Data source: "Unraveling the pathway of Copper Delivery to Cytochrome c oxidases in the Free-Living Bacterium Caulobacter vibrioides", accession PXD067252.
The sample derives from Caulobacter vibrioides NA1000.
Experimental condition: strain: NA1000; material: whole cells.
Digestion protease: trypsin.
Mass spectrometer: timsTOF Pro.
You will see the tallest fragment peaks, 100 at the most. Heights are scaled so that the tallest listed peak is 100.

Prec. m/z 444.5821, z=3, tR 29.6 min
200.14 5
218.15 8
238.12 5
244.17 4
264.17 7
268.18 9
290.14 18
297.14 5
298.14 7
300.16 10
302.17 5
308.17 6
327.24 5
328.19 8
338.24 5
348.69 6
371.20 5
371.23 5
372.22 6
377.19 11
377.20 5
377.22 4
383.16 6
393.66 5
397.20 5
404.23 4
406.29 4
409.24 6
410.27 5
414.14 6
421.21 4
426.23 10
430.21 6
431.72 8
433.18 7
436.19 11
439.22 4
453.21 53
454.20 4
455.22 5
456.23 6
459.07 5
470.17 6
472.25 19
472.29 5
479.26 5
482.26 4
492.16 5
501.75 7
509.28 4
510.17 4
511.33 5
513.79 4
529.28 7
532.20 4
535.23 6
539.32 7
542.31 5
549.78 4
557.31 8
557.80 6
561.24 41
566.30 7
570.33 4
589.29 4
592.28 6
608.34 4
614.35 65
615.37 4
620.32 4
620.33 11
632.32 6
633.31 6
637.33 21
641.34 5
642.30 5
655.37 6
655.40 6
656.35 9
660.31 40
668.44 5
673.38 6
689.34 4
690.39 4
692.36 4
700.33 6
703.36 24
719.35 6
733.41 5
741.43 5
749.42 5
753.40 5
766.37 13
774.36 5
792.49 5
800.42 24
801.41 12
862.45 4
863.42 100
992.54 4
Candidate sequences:
#1 NIIKPEALYDR | 99%
Modifications: none
Calculated monoisotopic mass: 1330.7245 Da
Precursor mass error: -0.0 ppm
Backbone bonds with an ion: 5 of 10
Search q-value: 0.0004
Protein: N-methylhydantoinase HyuB (CCNA_02454, A0A0H3C9T9)
Residues: 107-117
Organism: Caulobacter vibrioides
Residues the ladder does not order: N1-K4, A7-L8, D10-R11
Annotated peaks: 863.42 [y7], 453.21 [y3], 637.33 [y5], 290.14 [y2], 766.37 [y6], 426.23 [internal-KPEA], 298.14 [internal-PEA], 200.14 [a2], 749.42 [b7-NH3]